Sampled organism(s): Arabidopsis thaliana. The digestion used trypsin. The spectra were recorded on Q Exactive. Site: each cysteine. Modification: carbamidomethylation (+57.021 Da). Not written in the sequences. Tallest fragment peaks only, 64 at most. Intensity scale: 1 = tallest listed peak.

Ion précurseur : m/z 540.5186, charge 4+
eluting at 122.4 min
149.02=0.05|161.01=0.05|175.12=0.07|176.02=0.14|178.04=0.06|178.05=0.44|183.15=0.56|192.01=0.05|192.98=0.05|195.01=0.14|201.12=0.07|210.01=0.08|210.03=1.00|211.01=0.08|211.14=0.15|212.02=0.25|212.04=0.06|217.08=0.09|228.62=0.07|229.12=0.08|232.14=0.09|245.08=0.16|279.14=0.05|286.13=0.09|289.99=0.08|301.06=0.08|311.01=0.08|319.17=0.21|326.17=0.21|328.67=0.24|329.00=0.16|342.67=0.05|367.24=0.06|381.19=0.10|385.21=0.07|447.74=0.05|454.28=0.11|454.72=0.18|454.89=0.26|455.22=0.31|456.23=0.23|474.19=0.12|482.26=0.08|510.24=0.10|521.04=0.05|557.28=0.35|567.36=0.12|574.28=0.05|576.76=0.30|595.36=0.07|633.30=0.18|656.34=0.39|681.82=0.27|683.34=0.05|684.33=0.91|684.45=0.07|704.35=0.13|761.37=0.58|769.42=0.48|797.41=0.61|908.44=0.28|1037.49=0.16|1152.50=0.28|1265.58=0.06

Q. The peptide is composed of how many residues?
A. The peptide is 19 residues long.

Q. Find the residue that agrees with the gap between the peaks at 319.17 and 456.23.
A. Observed difference: 137.06. Matching residue: histidine (H). Residue mass: 137.06.

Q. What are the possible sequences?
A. {"SDDRPIIPLDEFGFTHSGR": "99%"}

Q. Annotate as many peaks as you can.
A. 175.12 is y1 | 183.15 is internal-PI-CO | 201.12 is internal-LD-CO | 211.14 is internal-PI | 217.08 is internal-DE-CO | 228.62 is y4^2+ | 229.12 is internal-LD | 232.14 is y2 | 245.08 is internal-DE | 279.14 is y5^2+ | 286.13 is b5^2+ | 319.17 is y3 | 326.17 is internal-PLD | 342.67 is b6^2+ | 367.24 is internal-RPI | 381.19 is y7^2+ | 447.74 is b8^2+ | 454.72 is y8^2+ | 454.89 is y12^3+ | 455.22 is y12^3+ 13C | 456.23 is y4 | 474.19 is b4 | 510.24 is y9-H2O^2+ | 557.28 is y5 | 576.76 is y10^2+ | 633.30 is y11^2+ | 656.34 is a6 | 681.82 is y12^2+ | 684.33 is b6 | 704.35 is y6 | 761.37 is y7 | 769.42 is a7 | 797.41 is b7 | 908.44 is y8 | 1037.49 is y9 | 1152.50 is y10 | 1265.58 is y11

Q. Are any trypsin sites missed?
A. None were missed.

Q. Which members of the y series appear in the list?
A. y1, y2, y3, y4, y5, y6, y7, y8, y9, y10, y11 and y12.

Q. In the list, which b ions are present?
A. b4, b5, b6, b7 and b8.